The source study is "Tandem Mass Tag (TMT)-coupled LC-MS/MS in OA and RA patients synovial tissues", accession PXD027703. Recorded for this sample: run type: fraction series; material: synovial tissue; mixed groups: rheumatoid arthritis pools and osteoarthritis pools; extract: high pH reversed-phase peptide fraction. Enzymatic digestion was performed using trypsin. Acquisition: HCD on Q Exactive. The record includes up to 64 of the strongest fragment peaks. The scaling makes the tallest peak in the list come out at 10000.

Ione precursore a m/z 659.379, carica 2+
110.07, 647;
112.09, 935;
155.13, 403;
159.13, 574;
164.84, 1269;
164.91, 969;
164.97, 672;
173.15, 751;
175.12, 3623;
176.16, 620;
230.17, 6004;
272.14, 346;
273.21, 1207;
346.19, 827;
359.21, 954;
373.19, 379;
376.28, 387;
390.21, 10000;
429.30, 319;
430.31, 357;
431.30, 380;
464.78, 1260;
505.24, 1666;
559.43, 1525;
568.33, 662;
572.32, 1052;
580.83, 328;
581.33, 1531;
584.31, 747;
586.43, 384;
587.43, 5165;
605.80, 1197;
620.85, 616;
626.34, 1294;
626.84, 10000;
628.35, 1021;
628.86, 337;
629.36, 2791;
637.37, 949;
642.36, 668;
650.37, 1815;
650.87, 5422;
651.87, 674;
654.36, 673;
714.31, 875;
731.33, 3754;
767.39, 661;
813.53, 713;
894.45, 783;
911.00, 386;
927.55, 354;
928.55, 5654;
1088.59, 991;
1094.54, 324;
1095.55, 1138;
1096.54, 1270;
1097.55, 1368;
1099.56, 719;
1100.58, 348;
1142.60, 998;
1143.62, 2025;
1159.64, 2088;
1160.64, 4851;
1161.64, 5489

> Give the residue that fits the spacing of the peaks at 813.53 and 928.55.
The spacing comes out at 115.02. That corresponds to aspartate (D), residue mass 115.03.

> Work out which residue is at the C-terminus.
Arginine, written R.

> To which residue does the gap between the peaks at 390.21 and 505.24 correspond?
A difference of 115.03 is observed; it matches aspartate (D), residue mass 115.03.

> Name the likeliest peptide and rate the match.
{"(tmt)-K(tmt)PEDTNR": 0.85}

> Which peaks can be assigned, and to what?
390.21: y3, 230.17: whole tag, 928.55: b4, 650.87: p-NH3++, 587.43: b1, 731.33: y6, 175.12: y1, 650.37: p-H2O++, 505.24: y4, 559.43: a1, 464.78: b4++, 572.32: b6++, 112.09: imm R-NH3, 714.31: y6-NH3, 813.53: b3, 373.19: y3-NH3, 272.14: y2-NH3

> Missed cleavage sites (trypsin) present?
It has none.

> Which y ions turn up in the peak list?
y1, y3, y4 and y6.

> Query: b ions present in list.
b1, b3, b4 and b6.

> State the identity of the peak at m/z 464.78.
You are looking at b4++ at m/z 464.78, which corresponds to the first 4 residues (KPED), charge 2+.